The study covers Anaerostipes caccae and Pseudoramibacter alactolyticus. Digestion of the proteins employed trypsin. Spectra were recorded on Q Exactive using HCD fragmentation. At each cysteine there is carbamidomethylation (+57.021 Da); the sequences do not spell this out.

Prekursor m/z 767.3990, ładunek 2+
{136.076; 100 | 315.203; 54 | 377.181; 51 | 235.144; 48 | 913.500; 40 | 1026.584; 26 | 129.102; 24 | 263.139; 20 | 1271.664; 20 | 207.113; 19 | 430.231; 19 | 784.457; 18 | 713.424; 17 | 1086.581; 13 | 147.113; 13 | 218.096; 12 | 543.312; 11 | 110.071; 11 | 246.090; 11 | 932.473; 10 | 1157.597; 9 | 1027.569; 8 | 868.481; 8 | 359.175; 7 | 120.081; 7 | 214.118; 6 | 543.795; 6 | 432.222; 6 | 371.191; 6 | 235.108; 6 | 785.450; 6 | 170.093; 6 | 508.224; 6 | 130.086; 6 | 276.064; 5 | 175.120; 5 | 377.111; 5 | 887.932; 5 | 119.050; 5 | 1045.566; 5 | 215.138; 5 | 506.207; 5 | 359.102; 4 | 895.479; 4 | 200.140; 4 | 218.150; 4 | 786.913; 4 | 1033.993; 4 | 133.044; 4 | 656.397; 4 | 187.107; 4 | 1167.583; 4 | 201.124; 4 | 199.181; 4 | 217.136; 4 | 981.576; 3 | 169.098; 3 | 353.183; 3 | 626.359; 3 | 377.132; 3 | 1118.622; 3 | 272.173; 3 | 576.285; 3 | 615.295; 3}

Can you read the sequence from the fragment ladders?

In neutral form, the 2+ precursor at m/z 767.3990 has a mass of 1532.783 Da.

From a start of water plus a proton (19.018), the y ions read from the C-terminal end:
y1 147.113: +128.095 = K
y2 218.150: +71.037 = A
y3 315.203: +97.053 = P
y4 430.231: +115.028 = D
y5 543.312: +113.081 = L/I
y6 656.397: +113.085 = L/I
y7 713.424: +57.027 = G
y8 784.457: +71.033 = A
y9 913.500: +129.043 = E
y10 1026.584: +113.084 = L/I
y12 1271.664: +245.080 = possibly M + N
Whole peptide (MH+) minus the last y ion: 262.13 = possibly V + Y

From a start of one proton (1.007), the b ions read from the N-terminal end:
b2 263.139: +262.132 = possibly V + Y
b3 377.181: +114.042 = N
b4 508.224: +131.043 = M

Reading, N- to C-terminus: (262.132 Da)NMLEAGLLDPAK (unresolved stretches are given as masses). Leu and Ile weigh the same, so both are written L.

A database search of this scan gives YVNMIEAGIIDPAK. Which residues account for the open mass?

The gap of 262.132 is YV, calculated 262.132.
Total: 1532.791 Da calculated, 1532.783 Da from the precursor.

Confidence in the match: probable
Matched peaks: imm. Y 136.076, y3 315.203, b3 377.181, a2 235.144, y9 913.500, y10 1026.584, y1-H2O 129.102, b2 263.139, y12 1271.664, y4 430.231, y8 784.457, y7 713.424, b10-H2O 1086.581, y1 147.113, int NM-CO 218.096, y5 543.312, int NM 246.090, b3-H2O 359.175, int VN 214.118, int IEAG 371.191, b4 508.224, y1-NH3 130.086, y9-H2O 895.479, y2-H2O 200.140, y2 218.150, y6 656.397, y2-NH3 201.124, int PA 169.098